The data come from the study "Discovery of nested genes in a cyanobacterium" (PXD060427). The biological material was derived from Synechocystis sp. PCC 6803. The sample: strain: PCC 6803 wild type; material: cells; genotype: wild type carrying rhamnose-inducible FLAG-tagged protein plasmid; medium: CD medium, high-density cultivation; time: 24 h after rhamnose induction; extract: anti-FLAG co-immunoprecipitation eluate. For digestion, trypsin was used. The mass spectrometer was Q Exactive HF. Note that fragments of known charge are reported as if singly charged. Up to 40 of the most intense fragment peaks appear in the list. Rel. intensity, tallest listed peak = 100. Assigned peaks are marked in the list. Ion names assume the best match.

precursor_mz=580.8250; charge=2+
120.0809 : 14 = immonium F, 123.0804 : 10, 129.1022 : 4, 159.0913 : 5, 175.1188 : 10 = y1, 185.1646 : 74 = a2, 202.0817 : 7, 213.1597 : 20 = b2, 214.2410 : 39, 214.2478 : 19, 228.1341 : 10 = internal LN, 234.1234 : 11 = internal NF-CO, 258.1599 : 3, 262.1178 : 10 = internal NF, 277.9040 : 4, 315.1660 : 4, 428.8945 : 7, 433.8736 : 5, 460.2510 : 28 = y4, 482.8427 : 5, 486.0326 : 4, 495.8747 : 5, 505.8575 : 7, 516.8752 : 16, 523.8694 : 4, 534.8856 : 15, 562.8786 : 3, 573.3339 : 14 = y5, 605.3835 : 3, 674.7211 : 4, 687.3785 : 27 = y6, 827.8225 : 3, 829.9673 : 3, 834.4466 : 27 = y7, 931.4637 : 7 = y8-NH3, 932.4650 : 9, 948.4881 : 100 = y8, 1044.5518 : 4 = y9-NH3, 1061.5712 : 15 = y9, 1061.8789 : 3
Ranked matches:
1. VLNFNLGVER	firm
Elemental formula: C52H85N15O15 | Calculated monoisotopic mass: 1159.6350 Da | Error: +0.4 ppm | Protein: Bifunctional arginine dihydrolase/ornithine cyclodeaminase ArgZ (argZ, P74535) | Residues: 316-325 | Measured neutral mass: 1159.635 Da